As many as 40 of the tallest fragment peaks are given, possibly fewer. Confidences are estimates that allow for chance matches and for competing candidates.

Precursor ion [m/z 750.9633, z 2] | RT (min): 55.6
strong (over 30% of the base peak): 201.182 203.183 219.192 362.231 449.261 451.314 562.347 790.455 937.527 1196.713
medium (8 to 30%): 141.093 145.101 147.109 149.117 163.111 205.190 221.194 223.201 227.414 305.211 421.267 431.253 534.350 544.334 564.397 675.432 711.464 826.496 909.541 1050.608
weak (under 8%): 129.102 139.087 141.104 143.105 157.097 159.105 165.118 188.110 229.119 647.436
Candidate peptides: {"[iTRAQ8plex]-GSLLDFLK[iTRAQ8plex]": 0.99}
Modified residues: an iTRAQ 8-plex tag on the N-terminus and an iTRAQ 8-plex tag on K8
Backbone bonds with an ion: 7 of 7
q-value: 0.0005
Measured neutral mass: 1499.912 Da
Fragment assignments:
- 790.455: b5
- 562.347: b3
- 451.314: y1
- 449.261: b2
- 362.231: b1
- 937.527: b6
- 675.432: b4
- 534.350: a3
- 711.464: y3
- 1050.608: b7
- 431.253: b2-18
- 421.267: a2
- 544.334: b3-18
- 305.211: tag ion
- 564.397: y2
- 826.496: y4
- 647.436: a4

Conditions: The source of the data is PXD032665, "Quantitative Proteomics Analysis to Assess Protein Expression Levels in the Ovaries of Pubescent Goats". Sample species: Capra hircus. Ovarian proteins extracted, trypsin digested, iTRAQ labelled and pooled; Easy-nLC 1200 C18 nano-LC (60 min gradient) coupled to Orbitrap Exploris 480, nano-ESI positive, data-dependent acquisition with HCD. The sample: strain: Anhui white goat; material: ovary; itraq mix: prepubertal and pubertal ovaries. Enzyme: trypsin.